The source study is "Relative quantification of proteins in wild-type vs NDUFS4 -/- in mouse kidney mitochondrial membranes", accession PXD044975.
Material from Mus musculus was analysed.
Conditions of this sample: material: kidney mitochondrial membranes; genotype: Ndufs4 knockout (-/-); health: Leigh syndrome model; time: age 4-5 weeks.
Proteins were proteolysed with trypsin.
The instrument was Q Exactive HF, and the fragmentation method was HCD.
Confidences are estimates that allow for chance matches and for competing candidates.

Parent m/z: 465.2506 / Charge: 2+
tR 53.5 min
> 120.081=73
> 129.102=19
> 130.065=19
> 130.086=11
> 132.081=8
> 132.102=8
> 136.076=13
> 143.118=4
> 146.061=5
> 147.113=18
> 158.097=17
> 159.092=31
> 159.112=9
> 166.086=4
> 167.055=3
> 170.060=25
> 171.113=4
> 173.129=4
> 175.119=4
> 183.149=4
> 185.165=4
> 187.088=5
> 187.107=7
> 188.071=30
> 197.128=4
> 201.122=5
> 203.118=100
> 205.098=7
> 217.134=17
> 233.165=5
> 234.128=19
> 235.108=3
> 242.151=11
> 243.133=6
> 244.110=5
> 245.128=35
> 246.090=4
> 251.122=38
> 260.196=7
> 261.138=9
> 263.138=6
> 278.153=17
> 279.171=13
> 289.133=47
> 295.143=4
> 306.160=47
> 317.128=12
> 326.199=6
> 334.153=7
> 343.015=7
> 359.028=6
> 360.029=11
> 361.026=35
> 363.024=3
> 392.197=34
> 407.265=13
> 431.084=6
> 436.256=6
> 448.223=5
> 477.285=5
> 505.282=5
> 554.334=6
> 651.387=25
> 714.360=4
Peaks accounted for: y1 +K 147.113, y2 +L 260.196, y3 +F 407.265, y4 +F 554.334, y5 +P 651.387, y5++ 326.199, y1-H2O 129.102, y1-NH3 130.086, a2 251.122, int PFF 392.197, int PFFL 505.282, immonium F 120.081
Peptide matches:
- FMPFFLK (0.90)
Precursor mass error: -1.5 ppm | Explained intensity: 27% | Bond coverage: 5 of 6 | Protein: Lipoamide acyltransferase component of branched-chain alpha-keto acid dehydrogenase complex, mitochondrial (Dbt, P53395) | Location: 307-313 | Species: Mus musculus | Termini: one end was not made by the enzyme | Order taken from the database: F1-M2